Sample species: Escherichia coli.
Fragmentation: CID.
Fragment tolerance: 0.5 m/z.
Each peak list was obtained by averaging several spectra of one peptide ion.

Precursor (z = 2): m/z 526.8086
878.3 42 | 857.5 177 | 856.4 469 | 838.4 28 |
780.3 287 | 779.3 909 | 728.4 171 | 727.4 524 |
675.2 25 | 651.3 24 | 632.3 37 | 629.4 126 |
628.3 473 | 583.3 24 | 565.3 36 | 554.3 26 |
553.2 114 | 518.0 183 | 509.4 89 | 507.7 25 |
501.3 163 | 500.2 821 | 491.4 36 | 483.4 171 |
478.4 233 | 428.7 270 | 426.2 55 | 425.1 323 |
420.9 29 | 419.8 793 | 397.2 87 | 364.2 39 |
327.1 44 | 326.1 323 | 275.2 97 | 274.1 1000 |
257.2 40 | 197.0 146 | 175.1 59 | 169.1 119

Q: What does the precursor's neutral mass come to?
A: 1051.603 Da [(m/z − 1.00728) × 2].

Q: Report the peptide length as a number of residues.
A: The peptide is 9 residues long.

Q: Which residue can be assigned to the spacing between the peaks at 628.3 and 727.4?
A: The gap comes to 99.1. The residue that fits is valine (V), residue mass 99.1.

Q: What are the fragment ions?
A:
y1 +R	175.1
y2 +V	274.1
y4 +PE	500.2
y5 +K	628.3
y6 +V	727.4
y6(2+)	364.2
y7 +E	856.4
y7(2+)	428.7
y8(2+) +V	478.4
b2 +PV	197.0
b3 +E	326.1
b4 +V	425.1
b5 +K	553.2
b7 +PE	779.3
b8 +V	878.3
y2-NH3	257.2
y7-H2O	838.4
y7-H2O(2+)	419.8
b6-H2O	632.3
a2	169.1
a4	397.2
parent-H2O(2+)	518.0
b4+i	426.2
y4+i	501.3
b5+i	554.3
y5+i	629.4
y6+i	728.4
b7+i	780.3
y7+i	857.5

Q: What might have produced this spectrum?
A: PVEVKPEVR [0.99]